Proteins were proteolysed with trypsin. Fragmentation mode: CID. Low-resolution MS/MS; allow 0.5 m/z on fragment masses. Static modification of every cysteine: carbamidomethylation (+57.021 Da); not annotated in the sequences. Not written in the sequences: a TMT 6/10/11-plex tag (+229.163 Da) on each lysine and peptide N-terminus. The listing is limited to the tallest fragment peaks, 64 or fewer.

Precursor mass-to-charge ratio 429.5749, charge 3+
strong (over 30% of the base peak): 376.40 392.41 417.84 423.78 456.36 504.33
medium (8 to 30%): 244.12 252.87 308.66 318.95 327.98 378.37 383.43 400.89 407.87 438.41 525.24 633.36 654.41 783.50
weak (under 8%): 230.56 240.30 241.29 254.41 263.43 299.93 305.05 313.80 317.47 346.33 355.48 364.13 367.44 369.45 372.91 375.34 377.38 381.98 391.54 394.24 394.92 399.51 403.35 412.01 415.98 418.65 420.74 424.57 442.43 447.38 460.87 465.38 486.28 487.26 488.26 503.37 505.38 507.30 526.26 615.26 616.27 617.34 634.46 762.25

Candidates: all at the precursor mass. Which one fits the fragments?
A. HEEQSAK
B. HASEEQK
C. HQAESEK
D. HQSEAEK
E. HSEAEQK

Option: B; peptide: HASEEQK.

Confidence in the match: 99%
Peak assignments:
252.87  y(2)++
318.95  b(4)-H2O++
327.98  b(4)++
376.40  y(1)+
377.38  y(1)+ isotope
381.98  y(4)++
383.43  b(5)-H2O++
392.41  b(5)++
423.78  p-H2O+++
438.41  b(2)+
456.36  b(6)++
460.87  y(6)++
504.33  y(2)+
505.38  y(2)+ isotope
525.24  b(3)+
526.26  b(3)+ isotope
633.36  y(3)+
634.46  y(3)+ isotope
654.41  b(4)+
783.50  b(5)+